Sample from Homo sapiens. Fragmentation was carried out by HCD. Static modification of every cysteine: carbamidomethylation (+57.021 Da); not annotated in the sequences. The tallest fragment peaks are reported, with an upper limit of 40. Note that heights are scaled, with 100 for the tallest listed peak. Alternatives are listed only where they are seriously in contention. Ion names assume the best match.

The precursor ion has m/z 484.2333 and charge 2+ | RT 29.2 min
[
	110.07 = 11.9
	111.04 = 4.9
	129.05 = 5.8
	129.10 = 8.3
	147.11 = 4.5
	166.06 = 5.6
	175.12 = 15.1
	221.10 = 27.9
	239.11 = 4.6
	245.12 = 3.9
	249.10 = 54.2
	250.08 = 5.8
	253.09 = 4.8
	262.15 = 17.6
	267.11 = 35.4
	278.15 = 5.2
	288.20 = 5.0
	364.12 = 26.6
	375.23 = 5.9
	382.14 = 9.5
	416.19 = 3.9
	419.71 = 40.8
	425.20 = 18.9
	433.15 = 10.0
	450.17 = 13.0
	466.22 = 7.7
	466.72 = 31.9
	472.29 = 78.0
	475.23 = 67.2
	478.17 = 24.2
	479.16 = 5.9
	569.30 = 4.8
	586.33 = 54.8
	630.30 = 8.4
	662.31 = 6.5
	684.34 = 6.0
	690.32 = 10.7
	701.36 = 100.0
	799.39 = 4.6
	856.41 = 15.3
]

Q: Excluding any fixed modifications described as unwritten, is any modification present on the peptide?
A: No, there is none to report.

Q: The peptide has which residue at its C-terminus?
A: R, arginine.

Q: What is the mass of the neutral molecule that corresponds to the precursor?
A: A neutral mass of 966.452 Da follows from (m/z − 1.00728) × 2.

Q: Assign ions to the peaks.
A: 175.12 [y1 +R]; 262.15 [y2 +S]; 375.23 [y3 +I]; 472.29 [y4 +P]; 586.33 [y5 +N]; 701.36 [y6 +D]; 419.71 [y7++ +H]; 267.11 [b2 +EH]; 382.14 [b3 +D]; 245.12 [y2-NH3]; 569.30 [y5-NH3]; 249.10 [b2-H2O]; 364.12 [b3-H2O]; 478.17 [b4-H2O]; 239.11 [a2]; 475.23 [precursor-H2O++]; 253.09 [int HD]; 110.07 [imm. H]

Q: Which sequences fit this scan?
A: EHDNPISR 0.99